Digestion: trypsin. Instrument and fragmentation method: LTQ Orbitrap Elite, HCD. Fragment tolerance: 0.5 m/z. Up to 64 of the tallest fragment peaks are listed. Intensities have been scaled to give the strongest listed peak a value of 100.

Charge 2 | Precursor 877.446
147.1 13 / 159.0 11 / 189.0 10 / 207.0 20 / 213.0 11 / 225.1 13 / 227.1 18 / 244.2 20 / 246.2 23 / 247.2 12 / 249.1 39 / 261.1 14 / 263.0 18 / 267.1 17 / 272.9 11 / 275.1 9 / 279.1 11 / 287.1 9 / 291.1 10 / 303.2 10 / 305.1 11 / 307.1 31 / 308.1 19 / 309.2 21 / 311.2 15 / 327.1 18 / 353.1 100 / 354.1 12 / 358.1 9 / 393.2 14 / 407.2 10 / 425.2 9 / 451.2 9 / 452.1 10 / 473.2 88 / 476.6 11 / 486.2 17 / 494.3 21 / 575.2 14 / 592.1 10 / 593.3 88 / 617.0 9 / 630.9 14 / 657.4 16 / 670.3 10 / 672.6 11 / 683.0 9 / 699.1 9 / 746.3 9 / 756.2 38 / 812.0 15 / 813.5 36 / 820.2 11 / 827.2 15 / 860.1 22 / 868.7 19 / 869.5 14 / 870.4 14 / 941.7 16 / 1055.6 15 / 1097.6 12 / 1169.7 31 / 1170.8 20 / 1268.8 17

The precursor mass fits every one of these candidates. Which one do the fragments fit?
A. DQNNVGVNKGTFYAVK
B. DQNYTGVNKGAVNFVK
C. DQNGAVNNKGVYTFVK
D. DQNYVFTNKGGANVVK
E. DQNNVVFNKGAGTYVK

Option C. b and y ions matched in the spectrum: 8 for A, 10 for B, 19 for C, 10 for D and 9 for E.

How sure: 99%
Fragment annotation:
mz,ion
147.1,y1+
227.1,b2-NH3+
244.2,b2+
246.2,y2+
358.1,b3+
393.2,y3+
486.2,b5+
494.3,y4+
657.4,y5+
699.1,y13++ or b7+
756.2,y14++ or y6+
813.5,y7+ or b8+
820.2,y15++
868.7,precursor-H2O++
941.7,y8+
1055.6,y9+
1097.6,b11+
1169.7,y10+
1170.8,y10+ isotope
1268.8,y11+